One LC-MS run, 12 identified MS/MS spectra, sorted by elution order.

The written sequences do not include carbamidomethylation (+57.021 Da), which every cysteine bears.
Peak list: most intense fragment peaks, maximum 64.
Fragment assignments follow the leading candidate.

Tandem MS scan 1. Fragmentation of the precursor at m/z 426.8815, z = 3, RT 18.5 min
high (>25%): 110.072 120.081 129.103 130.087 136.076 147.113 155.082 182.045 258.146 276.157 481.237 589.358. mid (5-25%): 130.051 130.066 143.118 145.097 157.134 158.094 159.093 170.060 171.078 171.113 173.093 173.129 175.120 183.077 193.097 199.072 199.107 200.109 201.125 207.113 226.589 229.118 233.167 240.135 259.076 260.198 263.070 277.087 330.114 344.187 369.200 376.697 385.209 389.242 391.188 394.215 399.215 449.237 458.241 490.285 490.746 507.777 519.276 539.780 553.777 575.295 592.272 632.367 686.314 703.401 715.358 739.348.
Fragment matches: y1+ +K (147.113); y2+ +E (276.157); y3+ +D (391.188); y4+ +K (519.276); y5+ +L (632.367); y6+ +A (703.401); y9++ +VEM(+15.99) (539.780); y10++ +A (575.295); y1-H2O+ (129.103); y1-NH3+ (130.087); y2-H2O+ (258.146); y2-NH3++ (130.066); y8-H2O++ (481.237); y9-CH4SO++ (507.777); b2-H2O+ (183.077); a2+ (173.093)
Likeliest peptide: EAVEM(+15.99)ALKDEK
Probability: 99%
Backbone bonds with an ion: 8 of 10

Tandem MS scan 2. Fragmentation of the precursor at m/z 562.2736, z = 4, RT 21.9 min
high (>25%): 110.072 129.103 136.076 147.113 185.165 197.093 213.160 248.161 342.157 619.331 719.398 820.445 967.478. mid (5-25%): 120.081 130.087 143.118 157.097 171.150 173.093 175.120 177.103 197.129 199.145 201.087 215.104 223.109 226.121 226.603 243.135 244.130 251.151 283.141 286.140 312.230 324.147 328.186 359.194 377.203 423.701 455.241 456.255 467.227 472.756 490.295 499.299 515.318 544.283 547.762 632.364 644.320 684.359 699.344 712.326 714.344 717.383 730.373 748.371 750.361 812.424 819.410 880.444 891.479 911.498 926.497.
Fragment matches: y1+ +K (147.113); y2+ +T (248.161); y3+ +E (377.203); y5+ +EI (619.331); y6+ +E (748.371); y7+ +A (819.410); b3+ +GFH (342.157); b4+ +I (455.241); y1-H2O+ (129.103); y1-NH3+ (130.087); y3-H2O+ (359.194); b3-H2O+ (324.147); a2+ (177.103); immonium H (110.072); immonium F (120.081)
Likeliest peptide: GFHIGGNKKDEDEAEEIETK
Probability: 90%
Backbone bonds with an ion: 8 of 19

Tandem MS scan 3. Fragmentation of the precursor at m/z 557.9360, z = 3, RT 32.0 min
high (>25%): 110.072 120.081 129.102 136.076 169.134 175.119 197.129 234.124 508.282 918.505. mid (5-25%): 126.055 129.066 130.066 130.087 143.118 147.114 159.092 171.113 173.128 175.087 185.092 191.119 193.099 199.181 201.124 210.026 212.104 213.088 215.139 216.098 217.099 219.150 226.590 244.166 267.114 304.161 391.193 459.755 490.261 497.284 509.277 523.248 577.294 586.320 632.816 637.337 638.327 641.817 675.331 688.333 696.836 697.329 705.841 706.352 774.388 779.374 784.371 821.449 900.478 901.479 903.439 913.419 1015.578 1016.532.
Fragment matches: y1+ +R (175.119); y2+ +E (304.161); y3+ +S (391.193); y4+ +V (490.261); y5+ +F (637.337); y6+ +H (774.388); y7+ +E (903.439); y8+ +L (1016.532); y9++ +H (577.294); y10++ +E (641.817); y11++ +Q (705.841); y12++ +F (779.374); y10-H2O++ (632.816); y11-H2O++ (696.836); y11-NH3++ (697.329); a2+ (234.124); immonium H (110.072); immonium F (120.081)
Likeliest peptide: NFQEHLEHFVSER
Probability: 99%
Backbone bonds with an ion: 12 of 12

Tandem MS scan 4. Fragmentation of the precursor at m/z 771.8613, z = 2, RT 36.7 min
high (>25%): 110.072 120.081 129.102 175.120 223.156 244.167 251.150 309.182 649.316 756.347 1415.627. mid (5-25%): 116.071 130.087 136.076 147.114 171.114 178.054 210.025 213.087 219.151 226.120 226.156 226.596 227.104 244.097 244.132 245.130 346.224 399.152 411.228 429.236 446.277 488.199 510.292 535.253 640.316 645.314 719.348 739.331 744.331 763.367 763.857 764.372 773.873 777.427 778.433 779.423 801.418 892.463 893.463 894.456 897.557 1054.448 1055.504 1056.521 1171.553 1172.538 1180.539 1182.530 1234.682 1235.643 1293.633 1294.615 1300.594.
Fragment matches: y1+ +R (175.120); y4+ +GIT (446.277); y7+ +SML (777.427); y8+ +D (892.463); y9+ +Y (1055.504); b2+ +KD (244.132); b4+ +ED (488.199); b2-H2O+ (226.120); b2-NH3+ (227.104); immonium Y (136.076)
Likeliest peptide: KDEDYDSMLGITR
Probability: 90%
Backbone bonds with an ion: 6 of 12

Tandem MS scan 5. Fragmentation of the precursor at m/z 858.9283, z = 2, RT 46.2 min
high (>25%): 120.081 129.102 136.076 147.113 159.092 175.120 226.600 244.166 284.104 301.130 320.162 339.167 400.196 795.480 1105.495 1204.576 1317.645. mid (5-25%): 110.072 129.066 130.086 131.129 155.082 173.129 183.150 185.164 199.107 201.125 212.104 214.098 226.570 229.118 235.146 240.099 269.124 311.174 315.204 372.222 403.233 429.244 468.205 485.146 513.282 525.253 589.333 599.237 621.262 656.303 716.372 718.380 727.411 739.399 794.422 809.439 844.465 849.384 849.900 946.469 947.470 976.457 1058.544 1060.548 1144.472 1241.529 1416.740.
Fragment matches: y1+ +K (147.113); y6+ (589.333); y7+ +E (718.380); y9+ +EE (976.457); y10+ +E (1105.495); y11+ +V (1204.576); y12+ +L (1317.645); y13+ +V (1416.740); b2+ +WN (301.130); b3+ +V (400.196); b4+ +L (513.282); y1-H2O+ (129.102); y1-NH3+ (130.086); b2-NH3+ (284.104); immonium W (159.092)
Likeliest peptide: WNVLVEEEEGNGTLK
Probability: 99%
Backbone bonds with an ion: 8 of 14

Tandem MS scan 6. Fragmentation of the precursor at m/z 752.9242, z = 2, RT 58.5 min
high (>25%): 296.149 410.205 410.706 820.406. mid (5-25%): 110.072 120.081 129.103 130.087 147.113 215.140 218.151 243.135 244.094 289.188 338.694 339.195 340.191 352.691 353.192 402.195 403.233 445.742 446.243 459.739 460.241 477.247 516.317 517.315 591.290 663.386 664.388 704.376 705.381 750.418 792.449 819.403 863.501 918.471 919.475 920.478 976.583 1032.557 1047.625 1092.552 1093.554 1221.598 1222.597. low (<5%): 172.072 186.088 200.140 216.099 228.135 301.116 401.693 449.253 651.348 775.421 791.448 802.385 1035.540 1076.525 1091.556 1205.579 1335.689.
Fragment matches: y5+ (651.348); y6+ +V (750.418); y7+ +I (863.501); y8+ +I (976.583); y9+ +A (1047.625); b2+ +IT (215.140)
Likeliest peptide: ITNEAIIVIEAYR
Probability: 90%
Backbone bonds with an ion: 6 of 12

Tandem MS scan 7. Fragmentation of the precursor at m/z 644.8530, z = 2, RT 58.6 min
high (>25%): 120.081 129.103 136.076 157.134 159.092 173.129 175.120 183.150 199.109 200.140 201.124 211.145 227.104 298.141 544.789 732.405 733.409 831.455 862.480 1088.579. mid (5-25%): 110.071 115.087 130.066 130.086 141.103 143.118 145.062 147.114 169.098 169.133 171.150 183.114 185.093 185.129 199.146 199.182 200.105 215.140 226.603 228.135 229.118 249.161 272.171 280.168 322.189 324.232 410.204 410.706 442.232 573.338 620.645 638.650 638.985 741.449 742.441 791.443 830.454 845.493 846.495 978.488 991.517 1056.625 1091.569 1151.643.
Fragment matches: y1+ +R (175.120); y5+ (573.338); y7+ +FA (791.443); y8+ +A (862.480); y9+ +E (991.517); y10+ +P (1088.579); y10++ (544.789); b2+ +SI (201.124); b2-H2O+ (183.114); b3-H2O+ (280.168); a2+ (173.129); int(PEA) (298.141); immonium F (120.081)
Likeliest peptide: SIPEAFAGIIDR
Probability: 99%
Backbone bonds with an ion: 6 of 11

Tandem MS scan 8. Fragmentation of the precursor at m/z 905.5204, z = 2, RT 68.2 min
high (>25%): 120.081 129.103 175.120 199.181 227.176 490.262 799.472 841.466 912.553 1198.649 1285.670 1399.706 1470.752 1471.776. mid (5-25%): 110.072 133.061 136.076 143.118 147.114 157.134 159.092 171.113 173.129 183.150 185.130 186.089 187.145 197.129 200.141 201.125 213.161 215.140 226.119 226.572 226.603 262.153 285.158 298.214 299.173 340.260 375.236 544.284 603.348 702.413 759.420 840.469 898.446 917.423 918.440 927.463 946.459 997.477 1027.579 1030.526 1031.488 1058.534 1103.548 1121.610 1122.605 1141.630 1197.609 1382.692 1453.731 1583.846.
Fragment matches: y1+ +R (175.120); y2+ +S (262.153); y3+ +L (375.236); y4+ +D (490.262); y5+ +I (603.348); y6+ +V (702.413); y7+ +P (799.472); y8+ +L (912.553); y9+ +D (1027.579); y10+ +N (1141.630); y11+ +G (1198.649); y12+ +S (1285.670); y13+ +N (1399.706); y14+ +A (1470.752); y15+ +I (1583.846); b2+ +LL (227.176); b3+ +I (340.260); b9+ (898.446); y13-NH3+ (1382.692); y14-NH3+ (1453.731); a2+ (199.181); int(IA-CO) (157.134); int(LS-CO) (173.129); int(IA) (185.130); int(AN) (186.089); int(PV) (197.129); int(LS) (201.125); int(VI) (213.161); int(LIA) (298.214); int(IAN) (299.173)
Likeliest peptide: LLIANSGNDLPVIDLSR
Probability: 90%
Backbone bonds with an ion: 15 of 16

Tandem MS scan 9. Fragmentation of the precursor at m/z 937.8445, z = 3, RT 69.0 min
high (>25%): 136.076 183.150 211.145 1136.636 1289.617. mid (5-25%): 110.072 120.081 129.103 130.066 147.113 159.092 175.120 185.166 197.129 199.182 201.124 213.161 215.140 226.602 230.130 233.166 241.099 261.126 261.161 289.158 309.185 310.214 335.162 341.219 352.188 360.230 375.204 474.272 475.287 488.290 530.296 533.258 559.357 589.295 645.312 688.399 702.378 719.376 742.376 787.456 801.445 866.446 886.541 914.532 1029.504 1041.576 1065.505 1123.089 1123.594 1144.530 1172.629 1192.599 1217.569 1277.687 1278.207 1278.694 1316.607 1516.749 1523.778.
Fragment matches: y1+ +K (147.113); y4+ +TVQ (475.287); y6++ +AA (309.185); y7+ +A (688.399); y8+ +V (787.456); y9+ +V (886.541); y21++ (1041.576); y22++ +Y (1123.089); y23++ +V (1172.629); y25++ +PI (1277.687); y1-H2O+ (129.103); a2+ (230.130); immonium H (110.072); immonium Y (136.076); immonium W (159.092); y22++ 13C (1123.594)
Likeliest peptide: WAPIVYSTAITGHSVDNIVVAAATVQK
Probability: 90%
Backbone bonds with an ion: 10 of 26

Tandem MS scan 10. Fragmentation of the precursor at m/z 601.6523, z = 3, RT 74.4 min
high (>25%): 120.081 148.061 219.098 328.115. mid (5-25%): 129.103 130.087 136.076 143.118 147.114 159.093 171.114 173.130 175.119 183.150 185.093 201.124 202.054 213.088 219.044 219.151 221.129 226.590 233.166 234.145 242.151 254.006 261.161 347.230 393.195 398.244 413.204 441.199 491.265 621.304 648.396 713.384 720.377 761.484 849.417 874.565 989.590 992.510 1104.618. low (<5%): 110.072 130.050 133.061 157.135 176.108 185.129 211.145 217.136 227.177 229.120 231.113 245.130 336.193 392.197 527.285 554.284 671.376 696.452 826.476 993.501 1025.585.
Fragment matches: y1+ +R (175.119); y3+ +SM (393.195); y5+ +LD (621.304); y6+ +V (720.377); y7+ +E (849.417); b7+ (713.384); b8+ +I (826.476)
Likeliest peptide: KPDISATIQEVLDSMR
Probability: 90%
Backbone bonds with an ion: 7 of 15

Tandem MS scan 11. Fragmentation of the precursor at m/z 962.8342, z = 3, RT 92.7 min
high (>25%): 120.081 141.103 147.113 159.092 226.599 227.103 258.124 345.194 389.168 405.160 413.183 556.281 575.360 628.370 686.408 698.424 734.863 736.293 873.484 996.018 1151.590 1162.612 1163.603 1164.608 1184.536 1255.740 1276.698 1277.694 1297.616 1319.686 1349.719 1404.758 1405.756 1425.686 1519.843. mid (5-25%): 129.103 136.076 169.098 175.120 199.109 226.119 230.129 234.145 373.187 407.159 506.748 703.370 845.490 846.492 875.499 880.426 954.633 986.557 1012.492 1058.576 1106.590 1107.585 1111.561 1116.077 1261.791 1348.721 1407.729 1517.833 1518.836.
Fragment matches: y1+ +R (175.120); y7+ (703.370); y9+ +GI (873.484); y10+ +L (986.557); y13+ +DFA (1319.686); y22++ (1058.576); b12+ (1012.492); b13+ +V (1111.561); immonium F (120.081)
Likeliest peptide: IPGGACSGAAVAVATNAVDFALGIDTVGGVR
Probability: 90%
Backbone bonds with an ion: 8 of 30

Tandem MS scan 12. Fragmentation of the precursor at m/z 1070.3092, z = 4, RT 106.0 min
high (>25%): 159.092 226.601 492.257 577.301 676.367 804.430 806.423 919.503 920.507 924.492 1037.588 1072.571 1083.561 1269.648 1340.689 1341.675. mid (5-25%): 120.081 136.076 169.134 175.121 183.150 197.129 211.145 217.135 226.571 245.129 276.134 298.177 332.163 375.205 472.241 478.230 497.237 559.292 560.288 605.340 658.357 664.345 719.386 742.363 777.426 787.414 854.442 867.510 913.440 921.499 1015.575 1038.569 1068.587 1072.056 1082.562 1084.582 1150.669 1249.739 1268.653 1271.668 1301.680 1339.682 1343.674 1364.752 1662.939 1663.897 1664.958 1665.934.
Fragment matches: y1+ +R (175.121); y4+ +PGY (492.257); y5+ +L (605.340); y6+ +N (719.386); y7+ +S (806.423); y8+ +L (919.503); y9+ +Y (1082.562); y10+ +W (1268.653); y11+ +A (1339.682); b4+ (478.230); b5+ +V (577.301); b6+ +V (676.367); b7+ +Q (804.430); b3-H2O+ (332.163); b5-H2O+ (559.292); b6-H2O+ (658.357); b7-NH3+ (787.414); int(PV-CO) (169.134); int(PI-CO) (183.150); int(PV) (197.129); int(PI) (211.145); int(PF-CO) (217.135); int(PF) (245.129); int(FQ) (276.134); int(TPV) (298.177); int(FQV) (375.205); int(PVTSS) (472.241); int(PINGD) (497.237); immonium F (120.081); immonium Y (136.076); immonium W (159.092); y8+ 13C (920.507); y10+ 13C (1269.648)
Likeliest peptide: TTFQVVQPINGDPFIGSLETPVTSSPLIAWYLSNLPGYR
Probability: 90%
Backbone bonds with an ion: 13 of 38

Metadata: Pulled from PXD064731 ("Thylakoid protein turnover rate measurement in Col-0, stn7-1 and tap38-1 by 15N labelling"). Derived from Arabidopsis thaliana. Recorded for this sample: strain: Col-0; genotype: wild type; treatment: 15N metabolic labelling. Digestion: trypsin. Which instrument and fragmentation? Orbitrap Exploris 240 and HCD.